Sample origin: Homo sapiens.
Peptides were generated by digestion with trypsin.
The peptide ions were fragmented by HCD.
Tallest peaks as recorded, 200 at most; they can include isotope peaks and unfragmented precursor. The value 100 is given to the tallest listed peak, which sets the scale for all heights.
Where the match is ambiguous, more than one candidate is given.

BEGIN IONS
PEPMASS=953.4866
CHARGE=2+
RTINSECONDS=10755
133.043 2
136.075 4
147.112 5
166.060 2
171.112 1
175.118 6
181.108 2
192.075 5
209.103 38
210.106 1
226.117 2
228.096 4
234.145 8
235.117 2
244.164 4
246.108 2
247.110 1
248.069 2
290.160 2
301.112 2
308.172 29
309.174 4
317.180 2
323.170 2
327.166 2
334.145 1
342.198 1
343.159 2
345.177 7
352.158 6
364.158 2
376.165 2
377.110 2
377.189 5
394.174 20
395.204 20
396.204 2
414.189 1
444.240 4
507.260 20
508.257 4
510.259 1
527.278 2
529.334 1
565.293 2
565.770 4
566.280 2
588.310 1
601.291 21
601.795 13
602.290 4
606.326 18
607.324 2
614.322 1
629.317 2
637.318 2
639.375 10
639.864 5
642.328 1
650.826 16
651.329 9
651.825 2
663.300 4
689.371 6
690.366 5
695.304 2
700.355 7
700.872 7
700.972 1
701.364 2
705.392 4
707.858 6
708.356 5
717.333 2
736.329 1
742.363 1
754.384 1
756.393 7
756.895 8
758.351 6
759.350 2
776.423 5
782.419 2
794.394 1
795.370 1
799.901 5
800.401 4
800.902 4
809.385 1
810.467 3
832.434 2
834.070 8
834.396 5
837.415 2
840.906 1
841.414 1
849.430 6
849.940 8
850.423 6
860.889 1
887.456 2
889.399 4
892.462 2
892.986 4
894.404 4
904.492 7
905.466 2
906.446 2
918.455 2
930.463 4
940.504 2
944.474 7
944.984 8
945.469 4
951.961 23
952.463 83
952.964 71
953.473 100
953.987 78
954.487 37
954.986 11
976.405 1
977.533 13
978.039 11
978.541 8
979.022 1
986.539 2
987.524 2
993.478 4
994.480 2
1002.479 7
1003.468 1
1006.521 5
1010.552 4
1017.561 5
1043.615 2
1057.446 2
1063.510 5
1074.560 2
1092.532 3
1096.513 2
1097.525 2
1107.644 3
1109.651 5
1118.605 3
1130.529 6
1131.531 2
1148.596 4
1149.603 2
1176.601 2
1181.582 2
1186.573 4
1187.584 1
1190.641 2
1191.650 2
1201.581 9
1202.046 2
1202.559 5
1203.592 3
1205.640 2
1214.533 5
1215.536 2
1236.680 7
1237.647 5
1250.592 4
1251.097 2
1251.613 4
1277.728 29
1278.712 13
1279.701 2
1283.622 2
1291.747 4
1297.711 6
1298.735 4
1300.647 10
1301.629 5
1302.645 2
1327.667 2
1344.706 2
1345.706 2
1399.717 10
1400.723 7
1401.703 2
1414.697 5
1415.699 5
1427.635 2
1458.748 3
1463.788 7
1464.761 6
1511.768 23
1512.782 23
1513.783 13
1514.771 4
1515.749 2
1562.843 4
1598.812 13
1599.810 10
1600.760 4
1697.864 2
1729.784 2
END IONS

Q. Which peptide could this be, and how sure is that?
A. AHVSPHEMLQAVVLC(+57.02)SK 99%

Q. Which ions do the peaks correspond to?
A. b2 = 209.103, b3 = 308.172, b14 = 1512.782, y13 = 1511.768, b11++ = 601.291, y3 = 394.174, y4 = 507.260, b4 = 395.204, y5 = 606.326, b12++ = 650.826, b11++ M+1 = 601.795, b14 M+1 = 1513.783, y14 = 1598.812, b13 = 1399.717, b12 = 1300.647, y14 M+1 = 1599.810, b12++ M+1 = 651.329, b11 = 1201.581, y2 = 234.145, b14++ = 756.895, prec-H2O++ M+1 = 944.984, b13 M+1 = 1400.723, y13++ = 756.393, b13++ = 700.355, prec-H2O++ = 944.474, y8 = 904.492, b9 = 1002.479, y15++ = 849.430, y12++ = 707.858, b7 = 758.351, b10 = 1130.529, y1 = 147.112, b4-H2O = 377.189, y14++ = 799.901, y12 M+1 = 1415.699, y7 = 776.423, y12 = 1414.697, y12++ M+1 = 708.356, y9 = 1017.561, y8-NH3++ = 444.240, y14++ M+2 = 800.902, y10 = 1148.596, y14++ M+1 = 800.401, b8 = 889.399, b10++ = 565.770, y6 = 705.392, b3 M+1 = 309.174, imm(C(cam)) = 133.043, y15 = 1697.864, a2 = 181.108, y10 M+1 = 1149.603, b4 M+1 = 396.204, int PH = 235.117, y8-NH3 = 887.456, b10 M+1 = 1131.531, b6 = 629.317, b3-H2O = 290.160, y3-H2O = 376.165, b7 M+1 = 759.350, int PHE = 364.158, b12++ M+2 = 651.825, b12-NH3 = 1283.622, int C(+57.02)S = 248.069, y5-H2O = 588.310, int AV = 171.112, b2 M+1 = 210.106
Further peaks fit a co-eluting peptide: SSAVVGEPGITVTHLAVNR (2+, m/z 954.03): y1 = 175.118, b3 = 246.108, b4 = 345.177, y12 = 1277.728, y14 = 1463.788